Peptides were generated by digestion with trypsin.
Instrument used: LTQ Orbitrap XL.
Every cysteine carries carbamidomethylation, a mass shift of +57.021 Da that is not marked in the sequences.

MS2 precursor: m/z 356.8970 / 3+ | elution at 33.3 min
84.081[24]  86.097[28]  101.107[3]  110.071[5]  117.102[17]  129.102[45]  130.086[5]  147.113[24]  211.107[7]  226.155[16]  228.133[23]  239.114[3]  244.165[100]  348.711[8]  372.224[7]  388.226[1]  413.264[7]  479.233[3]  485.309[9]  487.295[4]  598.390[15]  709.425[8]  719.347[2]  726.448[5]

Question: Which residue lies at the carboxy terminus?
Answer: Lysine (K).

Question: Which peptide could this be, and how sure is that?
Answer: VQIIKKDPK
How sure: 99%

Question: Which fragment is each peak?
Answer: 84.081: imm(K-NH3), 86.097: imm(L/I), 101.107: imm(K), 129.102: y1-H2O, 130.086: y1-NH3, 147.113: y1, 211.107: b2-NH3, 226.155: y2-H2O, 228.133: b2, 244.165: y2, 372.224: internal KKD, 413.264: b7²⁺, 485.309: y8²⁺, 487.295: y4

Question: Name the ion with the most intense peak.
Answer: You are looking at y2 at m/z 244.165, which corresponds to the last 2 residues (PK), charge 1+.